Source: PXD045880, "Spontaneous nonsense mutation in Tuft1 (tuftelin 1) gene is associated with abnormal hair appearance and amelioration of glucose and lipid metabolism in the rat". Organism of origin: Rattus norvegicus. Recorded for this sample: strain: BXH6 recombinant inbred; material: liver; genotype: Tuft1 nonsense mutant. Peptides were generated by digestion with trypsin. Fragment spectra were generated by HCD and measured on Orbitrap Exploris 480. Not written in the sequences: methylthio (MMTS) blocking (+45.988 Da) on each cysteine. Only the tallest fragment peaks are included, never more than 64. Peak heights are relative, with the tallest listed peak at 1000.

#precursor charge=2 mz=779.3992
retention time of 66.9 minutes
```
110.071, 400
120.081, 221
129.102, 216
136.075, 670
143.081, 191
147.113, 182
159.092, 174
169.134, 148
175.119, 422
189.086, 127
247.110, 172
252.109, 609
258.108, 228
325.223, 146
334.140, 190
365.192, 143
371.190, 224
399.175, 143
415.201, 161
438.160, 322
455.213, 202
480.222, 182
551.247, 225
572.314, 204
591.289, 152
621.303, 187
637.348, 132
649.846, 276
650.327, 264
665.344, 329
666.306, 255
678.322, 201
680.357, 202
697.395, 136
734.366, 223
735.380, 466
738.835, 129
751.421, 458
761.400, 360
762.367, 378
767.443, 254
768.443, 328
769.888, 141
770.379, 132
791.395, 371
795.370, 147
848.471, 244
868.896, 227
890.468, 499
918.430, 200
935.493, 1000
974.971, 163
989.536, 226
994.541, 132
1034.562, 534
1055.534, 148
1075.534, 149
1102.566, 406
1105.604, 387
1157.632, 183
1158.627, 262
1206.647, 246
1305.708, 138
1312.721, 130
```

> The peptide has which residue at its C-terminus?
R, arginine.

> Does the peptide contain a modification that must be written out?
No modification to report.

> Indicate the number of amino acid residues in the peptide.
14 amino acid residues.

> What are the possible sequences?
TSYTAVSLYSNPVR [0.99]

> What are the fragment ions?
y1 (175.119); y5 (572.314); y6 (735.380); y7 (848.471); y8 (935.493); y9 (1034.562); y10 (1105.604); y11 (1206.647); b2 (189.086); b3-H2O (334.140); Y immonium (136.075)